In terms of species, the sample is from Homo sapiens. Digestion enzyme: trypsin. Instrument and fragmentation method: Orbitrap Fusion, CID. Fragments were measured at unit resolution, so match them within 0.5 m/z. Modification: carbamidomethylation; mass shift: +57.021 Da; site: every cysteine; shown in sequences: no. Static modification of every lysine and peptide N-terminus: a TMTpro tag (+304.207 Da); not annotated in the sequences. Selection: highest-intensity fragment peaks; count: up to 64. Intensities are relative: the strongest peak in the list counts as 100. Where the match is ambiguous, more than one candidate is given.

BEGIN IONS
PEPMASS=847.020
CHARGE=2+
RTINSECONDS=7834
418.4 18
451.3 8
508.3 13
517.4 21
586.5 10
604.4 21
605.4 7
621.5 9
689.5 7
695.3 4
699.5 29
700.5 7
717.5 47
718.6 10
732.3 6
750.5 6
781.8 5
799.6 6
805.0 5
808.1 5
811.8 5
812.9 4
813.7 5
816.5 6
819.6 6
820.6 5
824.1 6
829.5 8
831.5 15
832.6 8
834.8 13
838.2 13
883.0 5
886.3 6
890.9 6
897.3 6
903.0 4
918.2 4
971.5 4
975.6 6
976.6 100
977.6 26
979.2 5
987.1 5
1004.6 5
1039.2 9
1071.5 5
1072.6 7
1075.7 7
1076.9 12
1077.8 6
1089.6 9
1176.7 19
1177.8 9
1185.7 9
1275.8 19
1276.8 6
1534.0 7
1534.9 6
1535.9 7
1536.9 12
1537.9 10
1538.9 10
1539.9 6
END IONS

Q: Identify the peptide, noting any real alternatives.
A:
1. LVSIPEEIGK - almost certain, 99%

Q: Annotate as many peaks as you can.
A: 976.6 is y6, 717.5 is b4, 699.5 is b4-H2O, 977.6 is y6 iso1, 517.4 is b2, 604.4 is b3, 1176.7 is y8, 1275.8 is y9, 418.4 is b1, 838.2 is prec-H2O(2+), 508.3 is y2, 586.5 is b3-H2O, 718.6 is b4 iso1, 1185.7 is b8, 621.5 is y3, 1089.6 is y7, 1177.8 is y8 iso1, 451.3 is y1, 689.5 is a4, 605.4 is b3 iso1, 1276.8 is y9 iso1, 750.5 is y4